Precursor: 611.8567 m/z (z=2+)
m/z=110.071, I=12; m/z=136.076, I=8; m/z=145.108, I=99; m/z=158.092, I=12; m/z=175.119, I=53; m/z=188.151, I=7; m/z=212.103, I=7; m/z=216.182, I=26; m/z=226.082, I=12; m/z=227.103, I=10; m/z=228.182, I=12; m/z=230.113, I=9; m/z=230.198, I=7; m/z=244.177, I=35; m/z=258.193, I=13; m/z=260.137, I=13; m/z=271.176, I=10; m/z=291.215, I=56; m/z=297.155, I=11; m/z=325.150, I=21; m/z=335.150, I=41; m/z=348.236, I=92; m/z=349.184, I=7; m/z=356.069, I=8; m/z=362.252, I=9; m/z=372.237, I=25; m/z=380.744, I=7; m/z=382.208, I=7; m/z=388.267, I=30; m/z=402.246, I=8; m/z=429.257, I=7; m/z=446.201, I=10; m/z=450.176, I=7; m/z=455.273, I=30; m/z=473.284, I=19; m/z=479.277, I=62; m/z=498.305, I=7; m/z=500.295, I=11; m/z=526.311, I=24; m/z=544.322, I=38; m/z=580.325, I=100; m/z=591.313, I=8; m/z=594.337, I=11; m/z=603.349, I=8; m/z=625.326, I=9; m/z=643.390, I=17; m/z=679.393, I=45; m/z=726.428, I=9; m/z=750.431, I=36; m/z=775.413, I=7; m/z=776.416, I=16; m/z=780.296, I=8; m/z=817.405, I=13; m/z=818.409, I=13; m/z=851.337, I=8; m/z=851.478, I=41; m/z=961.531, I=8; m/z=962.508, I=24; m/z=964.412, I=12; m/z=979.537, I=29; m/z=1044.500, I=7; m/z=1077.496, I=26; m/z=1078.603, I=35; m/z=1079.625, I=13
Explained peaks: {"291.22": "y1 +K[iTRAQ4plex]", "348.24": "y2 +G", "479.28": "y3 +M", "580.33": "y4 +T", "679.39": "y5 +V", "750.43": "y6 +A", "851.48": "y7 +T", "979.54": "y8 +Q", "244.18": "b1 +[iTRAQ4plex]-V", "372.24": "b2 +Q", "473.28": "b3 +T", "544.32": "b4 +A", "643.39": "b5 +V", "961.53": "y8-H2O", "962.51": "y8-NH3", "455.27": "b3-H2O", "526.31": "b4-H2O", "726.43": "b6-H2O", "216.18": "a1", "603.35": "parent-NH3²⁺", "212.10": "internal QT-H2O", "230.11": "internal QT", "145.11": "whole tag"}
Putative peptide: [iTRAQ4plex]-VQTAVTMGK[iTRAQ4plex]
Confidence in the match: almost certain, 99%
PTMs: an iTRAQ 4-plex tag on the N-terminus and an iTRAQ 4-plex tag on K9
Chemical formula: C47[13C]6H95N13[15N]2O15S
Intensity explained: 60%
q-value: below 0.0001
Order not fixed by the main ion series: none

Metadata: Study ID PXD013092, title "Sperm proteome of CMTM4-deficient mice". Sample: Mus musculus. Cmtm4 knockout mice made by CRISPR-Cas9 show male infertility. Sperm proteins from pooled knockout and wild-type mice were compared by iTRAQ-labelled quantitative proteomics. Recorded for this sample: material: sperm; itraq mix: Cmtm4 knockout and wild type. Proteins were digested with trypsin. MS instrument: Q Exactive.